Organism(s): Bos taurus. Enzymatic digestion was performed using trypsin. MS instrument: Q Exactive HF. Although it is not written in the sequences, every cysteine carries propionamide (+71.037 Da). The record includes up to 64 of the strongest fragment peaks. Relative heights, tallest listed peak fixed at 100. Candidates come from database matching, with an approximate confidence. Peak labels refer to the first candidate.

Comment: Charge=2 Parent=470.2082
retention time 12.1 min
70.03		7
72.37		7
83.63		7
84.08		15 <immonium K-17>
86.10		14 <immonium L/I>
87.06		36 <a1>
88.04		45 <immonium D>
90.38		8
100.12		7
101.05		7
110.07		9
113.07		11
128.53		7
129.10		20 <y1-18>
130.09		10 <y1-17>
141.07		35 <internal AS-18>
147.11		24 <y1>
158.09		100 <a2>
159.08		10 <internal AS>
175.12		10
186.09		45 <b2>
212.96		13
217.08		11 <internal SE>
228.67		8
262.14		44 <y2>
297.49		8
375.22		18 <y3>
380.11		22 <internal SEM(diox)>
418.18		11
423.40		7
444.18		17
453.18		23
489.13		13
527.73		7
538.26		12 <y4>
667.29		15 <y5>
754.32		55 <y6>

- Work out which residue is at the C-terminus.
  Lysine, K.

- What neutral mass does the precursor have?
  A neutral mass of 938.402 Da follows from (m/z − 1.00728) × 2.

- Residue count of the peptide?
  8 residues in total.

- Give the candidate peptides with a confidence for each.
  NASEM(diox)IDK, high, 90%